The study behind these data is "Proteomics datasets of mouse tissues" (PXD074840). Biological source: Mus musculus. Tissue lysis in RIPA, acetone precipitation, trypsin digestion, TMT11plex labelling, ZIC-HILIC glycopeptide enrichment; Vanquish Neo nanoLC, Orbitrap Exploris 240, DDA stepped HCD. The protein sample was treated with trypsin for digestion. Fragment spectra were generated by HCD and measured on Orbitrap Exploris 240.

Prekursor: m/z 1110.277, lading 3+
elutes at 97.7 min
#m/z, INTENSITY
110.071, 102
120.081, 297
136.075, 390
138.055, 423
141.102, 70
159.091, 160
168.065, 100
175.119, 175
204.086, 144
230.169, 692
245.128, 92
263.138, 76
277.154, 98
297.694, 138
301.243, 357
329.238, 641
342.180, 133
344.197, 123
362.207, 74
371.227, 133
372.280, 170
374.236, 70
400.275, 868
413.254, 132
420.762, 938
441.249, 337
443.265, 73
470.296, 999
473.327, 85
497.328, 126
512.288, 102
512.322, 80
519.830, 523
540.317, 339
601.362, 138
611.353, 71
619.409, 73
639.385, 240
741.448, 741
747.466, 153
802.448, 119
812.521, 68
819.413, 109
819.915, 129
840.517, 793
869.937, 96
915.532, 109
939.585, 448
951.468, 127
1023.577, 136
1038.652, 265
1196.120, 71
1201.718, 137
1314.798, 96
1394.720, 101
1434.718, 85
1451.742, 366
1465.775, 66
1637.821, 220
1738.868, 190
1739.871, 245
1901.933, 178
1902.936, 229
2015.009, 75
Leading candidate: [+229.1629]-VAPPFVVVYLIYTWGNQEFEQSK[+229.1629]R (very strong)
Molecular formula: C153[13C]8H240N34[15N]2O40 | Bond coverage: 18 of 23 | Precursor neutral mass: 3327.809 Da | Residues the ladder does not order: P4-F5, N16-E18, F19-E20, S22-K23
What each peak is:
120.081,imm. F
136.075,imm. Y
159.091,imm. W
175.119,y1
230.169,cleaved tag
245.128,PF internal
263.138,VY internal
277.154,YL internal
301.243,a1
329.238,b1
342.180,PPF internal
344.197,PFV internal
362.207,VVY internal
372.280,a2
374.236,y4++
400.275,b2
441.249,PPFV internal
443.265,PFVV internal
497.328,b3
512.288,y6++
540.317,PPFVV internal
619.409,y3
639.385,PPFVVV internal
741.448,b5
747.466,y4
812.521,a6
819.413,y11++
819.915,y11++ iso1
840.517,b6
869.937,y12++
939.585,b7
951.468,y13++
1023.577,y6
1038.652,b8
1201.718,b9
1314.798,b10
1394.720,y9
1434.718,y10-NH3
1451.742,y10
1637.821,y11
1738.868,y12
1739.871,y12 iso1
1901.933,y13
1902.936,y13 iso1
2015.009,y14